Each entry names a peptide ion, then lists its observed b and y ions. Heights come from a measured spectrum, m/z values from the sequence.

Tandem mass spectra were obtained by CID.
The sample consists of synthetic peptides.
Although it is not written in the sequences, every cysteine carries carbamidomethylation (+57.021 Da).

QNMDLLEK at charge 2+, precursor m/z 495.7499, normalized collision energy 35
147.113: 10 y1
243.109: 10 b2
276.155: 40 y2
374.149: 5 b3
374.699: 15 y6++
389.239: 60 y3
431.721: 15 y7++
489.176: 10 b4
502.324: 30 y4
602.260: 100 b5
617.350: 50 y5
715.344: 60 b6
748.391: 40 y6
844.387: 10 b7
862.434: 10 y7

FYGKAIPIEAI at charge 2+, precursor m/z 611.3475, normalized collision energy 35
203.139: 4 y2
311.139: 3 b2
332.182: 3 y3
340.692: 7 b6++
445.266: 1 y4
496.255: 6 b4
510.282: 18 b9++
542.318: 94 y5
545.800: 55 b10++
567.293: 3 b5
655.403: 2 y6
680.377: 100 b6
890.513: 9 b8
911.556: 9 y9
1019.556: 15 b9
1090.593: 7 b10

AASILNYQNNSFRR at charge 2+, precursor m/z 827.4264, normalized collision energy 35
343.198: 25 b4
456.282: 8 b5
461.236: 21 y7++
478.288: 8 y3
542.768: 29 y8++
565.320: 12 y4
570.325: 8 b6
599.789: 50 y9++
656.331: 100 y10++
679.363: 17 y5
712.873: 33 y11++
733.388: 33 b7
740.371: 8 b13++
756.389: 46 y12++
791.908: 21 y13++
793.406: 21 y6
861.446: 25 b8
921.465: 17 y7
975.489: 8 b9
1084.528: 8 y8
1198.571: 17 y9
1311.655: 8 y10
1479.734: 96 b13

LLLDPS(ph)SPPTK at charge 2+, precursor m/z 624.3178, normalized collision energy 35
227.175: 42 b2
248.160: 3 y2
265.153: 1 y5++
340.259: 18 b3
345.213: 3 y3
348.652: 1 y6++
397.178: 24 y7++
442.266: 30 y4
454.692: 51 y8++
455.286: 71 b4
511.234: 33 y9++
529.298: 7 y5
552.339: 7 b5
567.776: 26 y10++
696.296: 17 y6
793.349: 100 y7
806.370: 12 b7
908.376: 44 y8
1000.475: 1 b9
1021.460: 64 y9
1101.523: 10 b10
1134.544: 2 y10

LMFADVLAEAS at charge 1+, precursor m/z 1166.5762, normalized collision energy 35
578.264: 1 b5
677.333: 8 b6
790.417: 14 b7
861.454: 17 b8
922.452: 1 y9
990.496: 56 b9
1061.534: 100 b10

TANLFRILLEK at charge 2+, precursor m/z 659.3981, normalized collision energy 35
276.155: 17 y2
287.135: 7 b3
389.239: 27 y3
400.219: 7 b4
408.740: 3 b7++
459.792: 3 y7++
465.282: 3 b8++
502.324: 16 y4
516.334: 7 y8++
521.824: 6 b9++
547.287: 3 b5
573.356: 60 y9++
586.345: 13 b10++
608.874: 20 y10++
615.408: 25 y5
703.389: 16 b6
771.509: 18 y6
816.473: 29 b7
918.577: 43 y7
929.557: 84 b8
1031.661: 12 y8
1042.641: 100 b9
1145.704: 13 y9
1171.683: 93 b10

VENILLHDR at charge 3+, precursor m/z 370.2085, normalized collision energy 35
175.119: 1 y1
214.106: 2 y3++
229.118: 16 b2
270.648: 2 y4++
290.146: 2 y2
327.190: 4 y5++
383.732: 5 y6++
427.205: 5 y3
440.754: 100 y7++
456.245: 2 b4
505.275: 60 y8++
540.289: 6 y4
569.329: 1 b5
653.373: 8 y5

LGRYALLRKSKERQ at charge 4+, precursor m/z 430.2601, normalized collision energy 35
280.661: 1 y4++
303.178: 3 y2
315.199: 2 b8+++
324.177: 12 y5++
327.214: 1 b3
348.881: 1 y8+++
386.575: 4 y9+++
388.225: 1 y6++
394.245: 13 b7++
410.254: 2 y10+++
464.609: 1 y11+++
466.275: 5 y7++
472.295: 4 b8++
516.642: 2 y12+++
522.817: 17 y8++
524.655: 32 b13+++
535.650: 2 y13+++
536.343: 100 b9++
560.315: 2 y4
561.314: 8 b5
579.859: 12 b10++
614.878: 2 y10++
643.906: 2 b11++
674.398: 2 b6
696.410: 2 y11++
708.428: 1 b12++

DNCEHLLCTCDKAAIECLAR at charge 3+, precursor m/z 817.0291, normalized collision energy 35
359.240: 3 y3
381.202: 5 y6++
390.108: 7 b3
452.239: 3 y8++
516.287: 22 y9++
519.150: 27 b4
521.708: 3 b8++
572.232: 5 b9++
573.800: 8 y10++
648.313: 46 y5
652.247: 12 b10++
653.816: 14 y11++
656.209: 22 b5
704.340: 31 y12++
709.760: 3 b11++
761.397: 100 y6
769.293: 41 b6
773.808: 36 b12++
784.355: 68 y13++
809.326: 20 b13++
832.435: 83 y7
840.897: 76 y14++
844.845: 12 b14++
882.377: 41 b7
897.439: 59 y15++
901.387: 7 b15++
903.472: 90 y8
965.968: 78 y16++
1030.490: 44 y17++
1031.567: 24 y9
1042.408: 15 b8
1045.924: 3 b17++
1102.466: 5 b18++
1110.505: 15 y18++
1137.984: 2 b19++
1143.456: 5 b9
1146.594: 8 y10
1167.526: 3 y19++
1303.486: 8 b10
1306.624: 2 y11
1407.672: 2 y12
1418.513: 19 b11

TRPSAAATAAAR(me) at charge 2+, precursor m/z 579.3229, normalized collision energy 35
189.135: 6 y1
258.156: 18 b2
328.180: 1 b7++
331.209: 1 y3
378.704: 2 b8++
402.246: 4 y4
414.222: 3 b9++
442.241: 5 b4
449.741: 6 b10++
450.749: 14 y10++
485.259: 2 b11++
503.294: 5 y5
513.278: 2 b5
528.799: 6 y11++
574.331: 4 y6
645.368: 8 y7
655.352: 2 b7
716.405: 5 y8
756.400: 3 b8
803.437: 3 y9
827.437: 4 b9
898.474: 8 b10
900.490: 100 y10
969.511: 23 b11

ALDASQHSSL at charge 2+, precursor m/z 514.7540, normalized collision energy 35
185.128: 19 b2
219.134: 5 y2
286.145: 1 y5++
300.155: 37 b3
306.166: 3 y3
329.661: 18 y6++
362.175: 2 b7++
371.193: 25 b4
405.691: 8 b8++
422.693: 18 y8++
443.225: 11 y4
449.207: 52 b9++
458.225: 46 b5
479.235: 9 y9++
571.283: 14 y5
586.283: 4 b6
658.315: 43 y6
723.342: 8 b7
729.353: 25 y7
810.374: 9 b8
844.380: 100 y8
897.406: 20 b9

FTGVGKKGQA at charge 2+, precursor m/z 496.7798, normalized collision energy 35
249.123: 24 b2
275.135: 2 y3
306.145: 14 b3
344.211: 2 y7++
359.716: 4 b7++
372.722: 100 y8++
388.227: 2 b8++
403.230: 15 y4
405.213: 9 b4
423.246: 41 y9++
452.256: 26 b9++
462.235: 14 b5
531.325: 2 y5
588.346: 75 y6
590.330: 4 b6
687.415: 9 y7
718.425: 5 b7
744.436: 55 y8
775.446: 10 b8